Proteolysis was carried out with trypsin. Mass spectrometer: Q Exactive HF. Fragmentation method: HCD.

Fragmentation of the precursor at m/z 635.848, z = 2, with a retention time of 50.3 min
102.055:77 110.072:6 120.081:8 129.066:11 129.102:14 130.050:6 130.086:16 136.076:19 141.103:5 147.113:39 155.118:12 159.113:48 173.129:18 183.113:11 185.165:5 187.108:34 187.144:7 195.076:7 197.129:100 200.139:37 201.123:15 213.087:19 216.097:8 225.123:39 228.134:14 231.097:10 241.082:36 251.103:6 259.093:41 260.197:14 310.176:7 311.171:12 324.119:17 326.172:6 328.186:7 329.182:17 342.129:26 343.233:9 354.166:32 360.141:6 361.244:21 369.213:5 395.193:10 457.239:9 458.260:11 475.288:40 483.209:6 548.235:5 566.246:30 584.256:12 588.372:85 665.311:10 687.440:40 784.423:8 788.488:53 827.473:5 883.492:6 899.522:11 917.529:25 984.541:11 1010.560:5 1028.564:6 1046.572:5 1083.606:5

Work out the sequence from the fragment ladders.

The 2+ precursor ion, m/z 635.848, has neutral mass 1269.681 Da.

The y ions, taken from the C-terminus, build up from water plus a proton (19.018):
y1 147.113: +128.095 = K
y2 260.197: +113.084 = L/I
y3 361.244: +101.047 = T
y4 475.288: +114.044 = N
y5 588.372: +113.084 = L/I
y6 687.440: +99.068 = V
y7 788.488: +101.048 = T
y8 917.529: +129.041 = E
y9 1046.572: +129.043 = E
Remaining mass between the last y ion and MH+: 224.12 = an unresolved gap

From the N-terminus, the b series, with one proton (1.007) as its origin:
b(n) 225.123: +224.116 = an unresolved gap
b(n) 354.166: +129.043 = E
b(n) 483.209: +129.043 = E
b(n) 584.256: +101.047 = T

Reading, N- to C-terminus: [224.116 Da]EETVLNTLK (unresolved stretches are given as masses). L = Leu or Ile.

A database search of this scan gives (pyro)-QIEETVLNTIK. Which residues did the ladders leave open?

(pyro)-QI weighs 224.116, for the gap of 224.116.
Calculated mass 1269.682 Da; observed 1269.681 Da.

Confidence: 99%
Fragment ions: [(102.055, "immonium E"), (129.102, "y1-H2O"), (130.086, "y1-NH3"), (147.113, "y1"), (173.129, "TV-CO internal"), (183.113, "TV-H2O internal"), (197.129, "a2"), (200.139, "LN-CO internal"), (201.123, "TV internal"), (213.087, "ET-H2O internal"), (216.097, "NT internal"), (225.123, "b2"), (228.134, "LN internal"), (231.097, "ET internal"), (241.082, "EE-H2O internal"), (259.093, "EE internal"), (260.197, "y2"), (311.171, "LNT-H2O internal"), (326.172, "a3"), (329.182, "LNT internal"), (342.129, "EET-H2O internal"), (343.233, "y3-H2O"), (354.166, "b3"), (360.141, "EET internal"), (361.244, "y3"), (458.260, "y4-NH3"), (475.288, "y4"), (483.209, "b4"), (566.246, "b5-H2O"), (584.256, "b5"), (588.372, "y5"), (665.311, "b6-H2O"), (687.440, "y6"), (788.488, "y7"), (899.522, "y8-H2O"), (917.529, "y8"), (1028.564, "y9-H2O"), (1046.572, "y9")]